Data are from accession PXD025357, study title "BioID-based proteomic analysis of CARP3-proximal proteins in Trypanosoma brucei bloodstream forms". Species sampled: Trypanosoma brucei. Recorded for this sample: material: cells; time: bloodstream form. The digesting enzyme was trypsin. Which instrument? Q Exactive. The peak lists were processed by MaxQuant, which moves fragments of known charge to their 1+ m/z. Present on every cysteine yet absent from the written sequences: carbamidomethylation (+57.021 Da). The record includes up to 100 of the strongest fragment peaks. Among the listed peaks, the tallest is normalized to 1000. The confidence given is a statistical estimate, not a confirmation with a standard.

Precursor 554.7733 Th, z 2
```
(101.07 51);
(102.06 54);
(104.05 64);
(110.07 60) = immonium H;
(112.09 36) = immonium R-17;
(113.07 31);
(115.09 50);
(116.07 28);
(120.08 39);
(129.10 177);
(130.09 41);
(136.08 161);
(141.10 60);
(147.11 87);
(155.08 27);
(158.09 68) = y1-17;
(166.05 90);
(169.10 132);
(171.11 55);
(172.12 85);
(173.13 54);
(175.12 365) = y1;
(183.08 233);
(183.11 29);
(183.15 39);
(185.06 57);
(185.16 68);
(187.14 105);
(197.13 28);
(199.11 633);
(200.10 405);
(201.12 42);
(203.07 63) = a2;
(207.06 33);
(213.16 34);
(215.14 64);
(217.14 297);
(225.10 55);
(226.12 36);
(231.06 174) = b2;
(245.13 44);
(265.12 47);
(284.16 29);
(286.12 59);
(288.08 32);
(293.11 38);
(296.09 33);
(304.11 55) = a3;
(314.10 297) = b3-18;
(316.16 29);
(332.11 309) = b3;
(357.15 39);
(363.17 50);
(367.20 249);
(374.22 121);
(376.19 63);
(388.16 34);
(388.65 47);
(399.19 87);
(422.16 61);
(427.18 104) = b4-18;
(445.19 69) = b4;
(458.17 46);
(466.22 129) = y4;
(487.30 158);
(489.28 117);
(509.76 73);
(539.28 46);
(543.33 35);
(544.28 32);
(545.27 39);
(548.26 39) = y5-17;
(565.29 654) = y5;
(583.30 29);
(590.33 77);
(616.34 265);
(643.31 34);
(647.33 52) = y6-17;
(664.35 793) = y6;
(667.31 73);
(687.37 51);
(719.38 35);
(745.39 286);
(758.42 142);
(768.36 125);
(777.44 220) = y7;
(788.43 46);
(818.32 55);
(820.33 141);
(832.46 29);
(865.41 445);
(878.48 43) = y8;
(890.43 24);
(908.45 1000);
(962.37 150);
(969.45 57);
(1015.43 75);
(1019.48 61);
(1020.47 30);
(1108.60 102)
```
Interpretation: DDTLVVN[Ammonia-loss]GHR [0.70] or something else [0.30]
Observed mass: 1107.532 Da